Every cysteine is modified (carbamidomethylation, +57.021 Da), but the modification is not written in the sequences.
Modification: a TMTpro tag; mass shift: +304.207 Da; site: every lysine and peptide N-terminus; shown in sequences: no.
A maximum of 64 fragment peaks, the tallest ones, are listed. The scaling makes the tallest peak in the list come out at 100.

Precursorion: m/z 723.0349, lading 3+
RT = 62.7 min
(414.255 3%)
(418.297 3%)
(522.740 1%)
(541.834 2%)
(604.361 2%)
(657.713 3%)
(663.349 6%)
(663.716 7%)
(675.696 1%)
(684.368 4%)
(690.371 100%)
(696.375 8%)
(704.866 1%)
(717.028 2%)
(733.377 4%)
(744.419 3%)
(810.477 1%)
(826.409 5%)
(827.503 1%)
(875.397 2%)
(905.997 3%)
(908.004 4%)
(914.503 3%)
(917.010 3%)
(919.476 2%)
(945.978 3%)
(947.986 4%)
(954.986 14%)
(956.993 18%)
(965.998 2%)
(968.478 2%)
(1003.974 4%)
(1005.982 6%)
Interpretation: IGEGT(+79.97)Y(+79.97)GVVYKGR, probability 0.99
Molecular formula: C79[13C]14H151N19[15N]4O31P2
Precursor error: +2.6 ppm
Explained intensity: 61%
Cleavages seen: 6 of 12
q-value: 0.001
Neutral mass: 2166.083 Da
Order not shown by the fragments: G2-E3, G4-T5, G7-V9, Y10-K11, G12-R13
Peak identities:
414.255 y4++
418.297 b1+
541.834 y7++
604.361 b3+
663.349 y8++
690.371 p-H3PO4+++
704.866 y9-H3PO4++
717.028 p-H2O+++
733.377 y10-H3PO4++
744.419 b5-H3PO4+
810.477 y4-NH3+
826.409 y12-H3PO4++
827.503 y4+
875.397 y12++
968.478 b11++

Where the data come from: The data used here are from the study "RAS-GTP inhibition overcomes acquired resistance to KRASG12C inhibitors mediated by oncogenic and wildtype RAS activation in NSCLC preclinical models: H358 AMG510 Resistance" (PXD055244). The sample derives from Homo sapiens. Urea lysis, reduction/alkylation, trypsin digestion, TMTpro labelling; pTyr immunoprecipitation or high-pH reversed-phase fractionation with IMAC phosphopeptide enrichment; nanoLC-MS/MS on a Q Exactive HF-X, top-20 DDA. Conditions of this sample: strain: NCI-H358; material: cells; mixed: parental and AMG510-resistant cells, untreated or AMG510-treated, 3 replicates each. Proteolysis: trypsin.